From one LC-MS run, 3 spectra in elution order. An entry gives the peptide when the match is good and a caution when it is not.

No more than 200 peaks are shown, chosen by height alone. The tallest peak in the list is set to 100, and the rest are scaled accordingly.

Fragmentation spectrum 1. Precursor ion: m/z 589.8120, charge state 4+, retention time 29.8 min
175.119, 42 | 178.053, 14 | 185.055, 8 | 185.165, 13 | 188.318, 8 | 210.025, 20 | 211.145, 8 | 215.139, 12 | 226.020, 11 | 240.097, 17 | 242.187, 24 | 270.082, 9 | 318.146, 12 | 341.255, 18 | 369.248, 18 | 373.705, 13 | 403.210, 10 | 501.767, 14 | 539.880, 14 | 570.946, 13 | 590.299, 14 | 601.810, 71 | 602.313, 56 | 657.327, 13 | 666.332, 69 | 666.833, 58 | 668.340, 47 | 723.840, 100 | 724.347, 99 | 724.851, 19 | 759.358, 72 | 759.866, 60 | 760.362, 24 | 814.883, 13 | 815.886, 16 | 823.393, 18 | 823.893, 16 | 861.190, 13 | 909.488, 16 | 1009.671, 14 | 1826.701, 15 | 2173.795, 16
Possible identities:
1. IKVLQQQADEAEERAETLQR with an M+1 precursor: 90%
Modified residues: none
Monoisotopic mass: 2354.2190 Da
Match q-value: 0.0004
What each peak is: y1 175.119, int. TL 215.139, b2 242.187, b3 341.255, y8 2+ 501.767, y10 2+ 601.810, y10 2+ isotope 602.313, y11-H2O 2+ 657.327, y11 2+ 666.332, y11 2+ isotope 666.833, y12 2+ 723.840, y12 2+ isotope 724.347, y12 2+ 2nd isotope 724.851, y13 2+ 759.358, y14-NH3 2+ 814.883, y14 2+ 823.393, y14 2+ isotope 823.893

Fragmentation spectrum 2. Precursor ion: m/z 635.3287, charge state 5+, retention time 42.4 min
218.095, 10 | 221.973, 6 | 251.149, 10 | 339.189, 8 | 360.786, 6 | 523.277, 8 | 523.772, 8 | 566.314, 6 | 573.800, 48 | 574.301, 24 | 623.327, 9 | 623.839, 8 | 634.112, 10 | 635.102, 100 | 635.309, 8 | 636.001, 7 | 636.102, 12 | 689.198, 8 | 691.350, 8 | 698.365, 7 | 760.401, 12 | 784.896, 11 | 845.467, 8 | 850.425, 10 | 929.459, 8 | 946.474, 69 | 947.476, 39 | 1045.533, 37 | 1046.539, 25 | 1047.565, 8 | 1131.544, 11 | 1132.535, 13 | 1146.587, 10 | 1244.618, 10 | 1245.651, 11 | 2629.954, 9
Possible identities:
1. NMSVHLSPAFRDVSVGDIVTVGEC(cam)RPLSK with an M+2 precursor: 60%
What each peak is: a2 218.095, int. HL 251.149, y9 2+ 523.277, y10 2+ 573.800, y10 2+ isotope 574.301, y11 2+ 623.327, y6 760.401, y16-NH3 2+ 850.425, y8-NH3 929.459, y8 946.474, y8 isotope 947.476, y9 1045.533, y9 isotope 1046.539, y10 1146.587, y11 1245.651

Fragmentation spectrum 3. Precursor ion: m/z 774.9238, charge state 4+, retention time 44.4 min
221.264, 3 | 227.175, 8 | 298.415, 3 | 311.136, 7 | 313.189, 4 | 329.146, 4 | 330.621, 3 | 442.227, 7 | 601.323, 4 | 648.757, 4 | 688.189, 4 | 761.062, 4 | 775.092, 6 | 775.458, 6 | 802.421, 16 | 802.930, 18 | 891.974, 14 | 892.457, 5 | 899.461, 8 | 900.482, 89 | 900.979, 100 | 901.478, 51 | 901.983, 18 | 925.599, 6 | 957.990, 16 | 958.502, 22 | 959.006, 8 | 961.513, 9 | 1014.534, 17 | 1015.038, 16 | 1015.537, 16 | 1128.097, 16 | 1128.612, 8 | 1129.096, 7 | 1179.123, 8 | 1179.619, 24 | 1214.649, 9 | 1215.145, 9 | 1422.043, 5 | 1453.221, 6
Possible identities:
1. LLEAQIATGGIIDPVYSHRVPVEVAYQR with an M+2 precursor: 90%
Modified residues: none
Monoisotopic mass: 3093.6611 Da
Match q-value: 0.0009
Protein match: LOW QUALITY PROTEIN: epiplakin (eppk1, A0A1S3M1G1)
Protein's organism: Salmo salar
What each peak is: b2 227.175, int. EAQ-H2O 311.136, int. AQI 313.189, int. EAQ 329.146, int. LEAQ 442.227, y13 2+ 802.421, y13 2+ isotope 802.930, y15-NH3 2+ 891.974, y15 2+ 900.482, y15 2+ isotope 900.979, y15 2+ 2nd isotope 901.478, y15 2+ 3rd isotope 901.983, y16 2+ 957.990, y8 961.513, y17 2+ 1014.534, y17 2+ isotope 1015.038, y17 2+ 2nd isotope 1015.537, y20 2+ 1128.097

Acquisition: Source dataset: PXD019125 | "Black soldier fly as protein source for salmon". Sample organism: Salmo salar. The study tested how diets with graded levels of black soldier fly larvae meal or paste, replacing part of the protein of a fishmeal and plant protein control diet, affect gut health, immune response and the skin mucus proteome of pre-smolt Atlantic salmon. Seven diets (two controls, three larvae meal levels, two larvae paste levels) were fed to triplicate tanks for seven weeks, and skin mucus from three fish per diet was analysed by label-free proteomics. The sample: material: skin mucus; time: 7 weeks of feeding. For digestion, trypsin was used. The mass spectrometer used was Q Exactive, with HCD as the fragmentation method.